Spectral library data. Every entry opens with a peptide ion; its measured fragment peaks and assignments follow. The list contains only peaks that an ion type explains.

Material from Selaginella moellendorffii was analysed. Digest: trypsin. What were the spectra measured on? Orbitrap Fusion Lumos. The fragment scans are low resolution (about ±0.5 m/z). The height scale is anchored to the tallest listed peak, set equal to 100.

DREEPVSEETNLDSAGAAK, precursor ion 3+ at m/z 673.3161
[314.21, 13] b5^2; [346.32, 13] y4; [471.76, 21] b8^2; [601.26, 11] y7-H2O; [609.36, 13] b5-H2O; [619.48, 100] y7
[643.78, 25] b11^2; [700.64, 81] b12^2; [732.59, 33] y8; [733.76, 17] y8 M+1; [801.31, 18] b14^2; [809.72, 12] y16^2
[846.59, 26] y9; [847.70, 15] y9 M+1; [901.23, 38] b17^2
Certainty: confident

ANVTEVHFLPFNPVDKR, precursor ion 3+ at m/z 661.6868
[303.33, 8] y2; [486.96, 10] y8^2; [600.39, 18] y15^3; [614.49, 10] y5 or b6; [617.09, 5] y10^2; [685.68, 13] y11^2 or b12^2
[728.49, 3] y6; [735.27, 17] y12^2; [799.79, 23] y13^2; [841.28, 12] b15^2 or y14-H2O^2; [850.35, 100] y14^2; [875.68, 2] y7
[898.57, 3] b8; [899.93, 47] y15^2; [956.78, 6] y16^2; [972.80, 8] y8; [973.76, 3] y8 M+1; [1011.73, 16] b9
[1012.74, 7] b9 M+1
Certainty: confident

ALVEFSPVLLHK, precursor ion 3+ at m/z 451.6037
[185.26, 6] b2; [353.97, 2] y6^2; [390.57, 10] y10^3; [470.75, 3] y8^2; [535.73, 14] y9^2 or b10^2; [585.19, 100] y10^2
Certainty: fairly confident

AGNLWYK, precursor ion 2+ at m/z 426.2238
[147.14, 7] y1; [243.18, 14] b3; [310.29, 31] y2; [328.30, 19] a4; [356.29, 22] b4; [357.32, 4] b4 M+1
[362.44, 27] y5^2; [390.89, 3] y6^2; [417.66, 100] parent-H2O^2; [496.35, 76] y3; [497.33, 31] y3 M+1; [525.41, 17] b5-NH3
[526.37, 5] b5-NH3 M+1; [542.40, 17] b5; [543.37, 6] b5 M+1; [609.48, 45] y4; [610.47, 16] y4 M+1; [677.50, 3] a6
[705.48, 25] b6; [723.53, 67] y5; [724.51, 34] y5 M+1; [780.59, 29] y6; [781.59, 17] y6 M+1
Certainty: confident